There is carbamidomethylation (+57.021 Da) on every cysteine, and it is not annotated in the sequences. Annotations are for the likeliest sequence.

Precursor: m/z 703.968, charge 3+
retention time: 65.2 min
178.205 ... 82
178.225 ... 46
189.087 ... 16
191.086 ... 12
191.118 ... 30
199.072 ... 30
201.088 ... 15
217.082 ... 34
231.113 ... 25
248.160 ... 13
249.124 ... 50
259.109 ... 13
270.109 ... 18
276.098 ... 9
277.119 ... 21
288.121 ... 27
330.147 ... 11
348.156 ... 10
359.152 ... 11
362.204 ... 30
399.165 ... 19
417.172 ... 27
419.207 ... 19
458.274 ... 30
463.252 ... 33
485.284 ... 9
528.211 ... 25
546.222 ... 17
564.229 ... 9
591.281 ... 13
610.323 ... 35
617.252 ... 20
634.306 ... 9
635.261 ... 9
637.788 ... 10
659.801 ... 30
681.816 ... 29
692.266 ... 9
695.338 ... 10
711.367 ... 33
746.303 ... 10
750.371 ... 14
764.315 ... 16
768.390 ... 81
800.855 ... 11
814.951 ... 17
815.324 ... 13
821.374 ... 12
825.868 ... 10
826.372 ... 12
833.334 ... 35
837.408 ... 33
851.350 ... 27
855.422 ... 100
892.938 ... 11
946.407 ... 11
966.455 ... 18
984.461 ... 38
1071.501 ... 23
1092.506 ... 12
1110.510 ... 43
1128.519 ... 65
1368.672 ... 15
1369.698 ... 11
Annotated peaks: y2 +TK (248.160) | y3 +N (362.204) | y4 +T (463.252) | y5 +F (610.323) | y6 +T (711.367) | y7 +G (768.390) | y8 +S (855.422) | y9 +E (984.461) | y10 +S (1071.501) | y11 +G (1128.519) | b2 +EF (277.119) | b3 +A (348.156) | b5 +SE (564.229) | b6 +A (635.261) | b7 +E (764.315) | b8 +S (851.350) | y7-H2O (750.371) | y8-H2O (837.408) | y8-H2O^2 (419.207) | y9-H2O (966.455) | y11-H2O (1110.510) | b2-H2O (259.109) | b3-H2O (330.147) | b4-H2O (417.172) | b5-H2O (546.222) | b6-H2O (617.252) | b7-H2O (746.303) | b8-H2O (833.334) | a2 (249.124) | int SE-CO (189.087) | int SE-H2O (199.072) | int EA (201.088) | int SE (217.082) | int ASE-H2O (270.109) | int ASE (288.121)
Possible sequences:
* EFASEAESMGSESGTFTNTK (firm, 99%)
Mods: none
Chemical formula: C87H132N22O37S
Intensity explained: 65%
Bond coverage: 16 of 19
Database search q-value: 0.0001
Residues whose order the peaks leave open: E1-F2, S4-E5, T19-K20

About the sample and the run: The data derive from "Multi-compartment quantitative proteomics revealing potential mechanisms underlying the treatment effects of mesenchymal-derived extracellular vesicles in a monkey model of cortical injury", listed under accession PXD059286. This sample is of Macaca mulatta origin. Recorded for this sample: material: depleted plasma; health: cortical injury of primary motor cortex; time: 14 days after injury (before second infusion). Protease: trypsin. The instrument was Orbitrap Fusion Lumos, and the fragmentation method was HCD.